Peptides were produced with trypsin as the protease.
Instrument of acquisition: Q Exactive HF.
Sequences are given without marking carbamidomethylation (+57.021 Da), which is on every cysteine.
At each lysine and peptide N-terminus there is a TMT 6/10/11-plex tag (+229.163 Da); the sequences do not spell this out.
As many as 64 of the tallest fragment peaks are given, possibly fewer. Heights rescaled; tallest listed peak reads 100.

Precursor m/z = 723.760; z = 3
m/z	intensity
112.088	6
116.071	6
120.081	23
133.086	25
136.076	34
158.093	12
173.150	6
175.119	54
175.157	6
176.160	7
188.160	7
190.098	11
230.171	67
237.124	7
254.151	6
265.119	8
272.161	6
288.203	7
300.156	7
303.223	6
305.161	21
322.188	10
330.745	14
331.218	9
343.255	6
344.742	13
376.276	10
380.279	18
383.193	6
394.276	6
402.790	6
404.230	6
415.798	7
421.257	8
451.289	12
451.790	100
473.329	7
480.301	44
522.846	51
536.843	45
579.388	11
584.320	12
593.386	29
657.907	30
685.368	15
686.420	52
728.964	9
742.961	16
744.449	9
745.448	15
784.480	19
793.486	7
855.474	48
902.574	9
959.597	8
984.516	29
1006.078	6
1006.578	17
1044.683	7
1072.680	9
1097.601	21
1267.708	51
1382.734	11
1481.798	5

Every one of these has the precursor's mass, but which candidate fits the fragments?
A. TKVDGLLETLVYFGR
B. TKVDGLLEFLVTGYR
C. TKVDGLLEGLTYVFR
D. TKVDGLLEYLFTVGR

(C)
The b and y ions that match come to 18 for A, 18 for B, 25 for C and 18 for D.

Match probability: 0.90
Peak assignments:
175.119  y1
322.188  y2
421.257  y3
584.320  y4
685.368  y5
855.474  y7
984.516  y8
1097.601  y9
1267.708  y11
1382.734  y12
1481.798  y13
331.218  b1
344.742  b2²⁺
394.276  b3²⁺
902.574  b4
451.790  b4²⁺
959.597  b5
480.301  b5²⁺
1072.680  b6
536.843  b6²⁺
593.386  b7²⁺
657.907  b8²⁺
686.420  b9²⁺
742.961  b10²⁺
793.486  b11²⁺
158.093  y1-NH3
305.161  y2-NH3
404.230  y3-NH3
784.480  b11-H2O²⁺
303.223  a1
1044.683  a6
237.124  int(TY-CO)
254.151  int(GLT-H2O)
265.119  int(TY)
272.161  int(GLT)
300.156  int(LEG)
112.088  immonium R-NH3
120.081  immonium F
136.076  immonium Y
230.171  intact tag